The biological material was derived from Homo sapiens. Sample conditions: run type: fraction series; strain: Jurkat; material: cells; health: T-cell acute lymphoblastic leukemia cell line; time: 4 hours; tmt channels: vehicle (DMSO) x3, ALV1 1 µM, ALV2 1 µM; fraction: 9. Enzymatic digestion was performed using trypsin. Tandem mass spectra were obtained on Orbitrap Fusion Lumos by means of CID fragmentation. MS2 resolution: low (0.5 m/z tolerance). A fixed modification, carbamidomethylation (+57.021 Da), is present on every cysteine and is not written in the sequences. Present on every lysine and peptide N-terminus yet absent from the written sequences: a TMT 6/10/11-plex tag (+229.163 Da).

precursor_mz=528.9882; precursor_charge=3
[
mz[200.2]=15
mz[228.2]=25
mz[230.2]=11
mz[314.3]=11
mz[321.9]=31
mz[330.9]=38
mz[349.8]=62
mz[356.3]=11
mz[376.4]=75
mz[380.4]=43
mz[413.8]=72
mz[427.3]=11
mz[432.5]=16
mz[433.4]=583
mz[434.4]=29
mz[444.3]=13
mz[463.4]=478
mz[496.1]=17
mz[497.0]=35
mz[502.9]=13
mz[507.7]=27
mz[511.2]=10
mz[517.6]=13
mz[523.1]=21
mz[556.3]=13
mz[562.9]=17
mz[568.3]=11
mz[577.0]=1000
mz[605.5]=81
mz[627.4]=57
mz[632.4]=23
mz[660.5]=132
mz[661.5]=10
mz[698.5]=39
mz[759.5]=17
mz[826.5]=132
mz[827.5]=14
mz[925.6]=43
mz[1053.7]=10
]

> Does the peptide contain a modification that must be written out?
None.

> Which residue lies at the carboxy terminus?
Lysine, i.e. K.

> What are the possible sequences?
TGPAAAQVQVGK
Posterior probability: 99%
Not ruled out: nothing close

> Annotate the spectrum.
330.9 → y4++
349.8 → b6++
376.4 → y1
380.4 → y5++
413.8 → b7++
433.4 → y2
434.4 → y2 isotope
463.4 → b8++
523.1 → p-H2O+++
577.0 → b10++
605.5 → b11++
627.4 → b5
660.5 → y4
661.5 → y4 isotope
698.5 → b6
826.5 → b7
827.5 → b7 isotope
925.6 → b8
1053.7 → b9

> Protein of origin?
Treacle protein (TCOF1, Q13428), residues 459 to 470.

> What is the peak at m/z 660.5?
That peak, m/z 660.5, is y4: the last 4 residues (QVGK), charge 1+.

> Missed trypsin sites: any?
No missed cleavages.